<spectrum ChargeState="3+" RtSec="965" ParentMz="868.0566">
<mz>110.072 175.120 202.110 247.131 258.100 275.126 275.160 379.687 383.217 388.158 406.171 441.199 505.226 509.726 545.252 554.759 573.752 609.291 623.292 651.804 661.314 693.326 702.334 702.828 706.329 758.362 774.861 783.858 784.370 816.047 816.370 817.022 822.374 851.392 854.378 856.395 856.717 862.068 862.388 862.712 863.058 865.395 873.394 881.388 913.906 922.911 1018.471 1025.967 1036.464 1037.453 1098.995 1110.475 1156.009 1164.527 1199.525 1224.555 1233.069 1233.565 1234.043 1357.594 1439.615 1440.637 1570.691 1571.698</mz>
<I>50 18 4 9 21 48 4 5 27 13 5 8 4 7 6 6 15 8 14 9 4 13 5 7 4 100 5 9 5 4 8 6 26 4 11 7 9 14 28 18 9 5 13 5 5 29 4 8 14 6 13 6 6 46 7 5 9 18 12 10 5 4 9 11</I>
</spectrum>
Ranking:
* HHMFGRDHAGVGTYYDPYDAHR, probability 99%
PTMs: none | Calculated mass: 2601.1356 Da | Precursor error: +4.7 ppm | Matched intensity: 78% | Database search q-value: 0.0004 | Observed mass: 2601.148 Da
Peak annotations: y1 = 175.120, y3 = 383.217, y5 = 661.314, y6 = 758.362, y6^2 = 379.687, y7 = 873.394, y8 = 1036.464, y9 = 1199.525, y11 = 1357.594, y19^2 = 1098.995, y20^2 = 1164.527, y21^2 = 1233.069, y21^3 = 822.374, b2 = 275.126, b3 = 406.171, b7 = 881.388, b7^2 = 441.199, b8 = 1018.471, b8^2 = 509.726, b9^2 = 545.252, b10^2 = 573.752, b11^2 = 623.292, b12^2 = 651.804, b13^2 = 702.334, b14^2 = 783.858, b15^2 = 865.395, b16^2 = 922.911, b19^2 = 1110.475, y12-17 = 1439.615, y20-17^2 = 1156.009, y21-17^2 = 1224.555, b3-18 = 388.158, b13-18^2 = 693.326, b14-18^2 = 774.861, b15-18^2 = 856.395, b16-18^2 = 913.906, a2 = 247.131, p-18^3 = 862.068, p-17^3 = 862.388, H immonium = 110.072, y21^2 M+1 = 1233.565

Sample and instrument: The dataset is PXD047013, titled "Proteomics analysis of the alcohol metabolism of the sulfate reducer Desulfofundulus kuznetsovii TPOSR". The specimen is from Desulfofundulus sp. TPOSR. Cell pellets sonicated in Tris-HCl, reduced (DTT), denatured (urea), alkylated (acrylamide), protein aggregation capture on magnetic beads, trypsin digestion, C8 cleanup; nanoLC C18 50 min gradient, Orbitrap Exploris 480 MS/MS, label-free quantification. Sample conditions: strain: TPOSR (DSM 110707); genome: GCF_011393055.1; material: cells; treatment: methanol (20 mM) as electron donor; time: mid-exponential phase. Digestion enzyme: trypsin. Data were collected with HCD fragmentation on Orbitrap Exploris 480.